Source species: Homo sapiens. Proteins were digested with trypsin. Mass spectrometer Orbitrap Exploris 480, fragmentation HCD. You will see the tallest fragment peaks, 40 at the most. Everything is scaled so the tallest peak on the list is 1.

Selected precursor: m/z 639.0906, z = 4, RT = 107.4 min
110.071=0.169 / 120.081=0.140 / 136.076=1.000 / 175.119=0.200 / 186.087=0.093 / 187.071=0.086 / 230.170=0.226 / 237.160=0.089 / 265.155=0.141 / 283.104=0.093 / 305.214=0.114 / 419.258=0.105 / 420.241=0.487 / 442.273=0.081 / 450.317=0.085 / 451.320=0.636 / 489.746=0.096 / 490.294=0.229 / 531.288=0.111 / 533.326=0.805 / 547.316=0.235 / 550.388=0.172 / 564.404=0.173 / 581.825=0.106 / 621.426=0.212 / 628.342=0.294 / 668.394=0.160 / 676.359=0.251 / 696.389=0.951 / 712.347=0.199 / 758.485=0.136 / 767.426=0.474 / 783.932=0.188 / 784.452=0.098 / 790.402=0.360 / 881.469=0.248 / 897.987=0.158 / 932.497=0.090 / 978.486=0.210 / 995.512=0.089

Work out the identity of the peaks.
110.07 is imm(H), 120.08 is imm(F), 186.09 is int. GAG, 305.21 is whole tag, 419.26 is b2, 451.32 is y1, 490.29 is b3, 547.32 is b4, 550.39 is y2, 621.43 is y3, 676.36 is b5, 758.49 is y4, 790.40 is b6, 995.51 is y15-NH3++

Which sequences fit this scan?
[TMTpro]-GGAGENLENTMAAFQHAVK[TMTpro]
Posterior probability: 0.99
Also possible: none close